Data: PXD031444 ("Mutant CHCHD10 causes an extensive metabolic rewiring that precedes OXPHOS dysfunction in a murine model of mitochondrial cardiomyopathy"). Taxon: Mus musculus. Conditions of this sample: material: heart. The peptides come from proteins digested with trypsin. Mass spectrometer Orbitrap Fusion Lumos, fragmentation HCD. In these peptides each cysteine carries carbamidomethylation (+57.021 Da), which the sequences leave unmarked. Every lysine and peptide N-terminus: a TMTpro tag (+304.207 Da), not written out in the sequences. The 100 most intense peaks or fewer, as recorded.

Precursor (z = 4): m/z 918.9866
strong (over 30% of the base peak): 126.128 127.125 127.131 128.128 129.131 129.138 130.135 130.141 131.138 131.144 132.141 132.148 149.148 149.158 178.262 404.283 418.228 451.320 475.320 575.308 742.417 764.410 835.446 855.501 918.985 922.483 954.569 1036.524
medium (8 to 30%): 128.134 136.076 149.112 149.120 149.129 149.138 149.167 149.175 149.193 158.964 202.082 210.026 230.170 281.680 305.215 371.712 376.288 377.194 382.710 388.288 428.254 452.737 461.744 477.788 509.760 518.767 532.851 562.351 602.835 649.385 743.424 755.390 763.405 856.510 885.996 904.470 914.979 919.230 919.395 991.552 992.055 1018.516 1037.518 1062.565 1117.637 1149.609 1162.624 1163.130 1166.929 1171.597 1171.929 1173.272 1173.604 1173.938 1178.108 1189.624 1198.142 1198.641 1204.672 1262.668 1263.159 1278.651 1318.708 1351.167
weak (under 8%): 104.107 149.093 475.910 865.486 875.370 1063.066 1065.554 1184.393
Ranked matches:
* VASSDASNIEASIKEEDNSYVIN[-17.0265]GHK - 0.70
Precursor neutral mass: 3671.917 Da
Fragment annotation:
126.128	reporter ion
127.125	reporter ion
127.131	reporter ion
128.128	reporter ion
128.134	reporter ion
129.131	reporter ion
129.138	reporter ion
130.135	reporter ion
130.141	reporter ion
131.138	reporter ion
131.144	reporter ion
132.141	reporter ion
132.148	reporter ion
136.076	imm Y
202.082	int SN
305.215	tag ion
371.712	y4^2+
376.288	a1
404.283	b1
428.254	y5^2+
451.320	y1
475.320	b2
477.788	y6^2+
562.351	b3
602.835	y8^2+
649.385	b4
742.417	y4
743.424	y4 isotope
764.410	b5
835.446	b6
855.501	y5
856.510	y5 isotope
904.470	b7-18
918.985	precursor^4+
919.230	precursor^4+ isotope
922.483	b7
954.569	y6
991.552	b14^2+
992.055	b14^2+ isotope
1018.516	b8-18
1036.524	b8
1037.518	b8 isotope
1062.565	y13^2+
1063.066	y13^2+ isotope
1117.637	y7
1149.609	b9
1162.624	y15^2+
1163.130	y15^2+ isotope
1178.108	b17^2+
1189.624	y16-17^2+
1198.142	y16^2+
1198.641	y16^2+ isotope
1204.672	y8
1262.668	y17^2+
1263.159	y17^2+ isotope
1278.651	b10
1318.708	y9
1351.167	b20-18^2+